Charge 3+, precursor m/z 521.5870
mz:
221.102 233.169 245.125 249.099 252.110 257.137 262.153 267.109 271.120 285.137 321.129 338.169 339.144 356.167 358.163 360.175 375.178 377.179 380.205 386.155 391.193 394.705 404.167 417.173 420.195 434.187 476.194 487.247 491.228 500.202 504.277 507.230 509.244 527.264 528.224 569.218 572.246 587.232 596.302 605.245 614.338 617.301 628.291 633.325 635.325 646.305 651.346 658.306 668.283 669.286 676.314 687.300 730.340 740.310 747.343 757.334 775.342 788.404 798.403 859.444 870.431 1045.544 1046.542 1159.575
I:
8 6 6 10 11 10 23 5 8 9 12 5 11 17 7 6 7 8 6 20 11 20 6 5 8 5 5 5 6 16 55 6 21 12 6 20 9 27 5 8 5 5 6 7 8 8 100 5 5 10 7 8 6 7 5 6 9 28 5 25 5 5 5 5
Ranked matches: {"EHHNSVAHFLESR": "confident, 99%"}
Modifications: none
Calculated monoisotopic mass: 1561.7386 Da
Precursor error: +0.4 ppm
Order not fixed by the main ion series: E1-H2, S12-R13
Interpreted peaks:
mz,ion
262.15,y2+
391.19,y3+
504.28,y4+
651.35,y5+
788.40,y6+
394.71,y6++
859.44,y7+
1045.54,y9+
1159.58,y10+
267.11,b2+
404.17,b3+
605.25,b5+
775.34,b7+
245.13,y2-NH3+
487.25,y4-NH3+
249.10,b2-H2O+
386.16,b3-H2O+
500.20,b4-H2O+
587.23,b5-H2O+
757.33,b7-H2O+
252.11,internal-HN
527.26,internal-HFLE
1046.54,y9+ isotope

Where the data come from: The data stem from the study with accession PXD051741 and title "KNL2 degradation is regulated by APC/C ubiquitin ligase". Taxonomy: Arabidopsis thaliana. Proteolysis: trypsin. Recorded on maXis.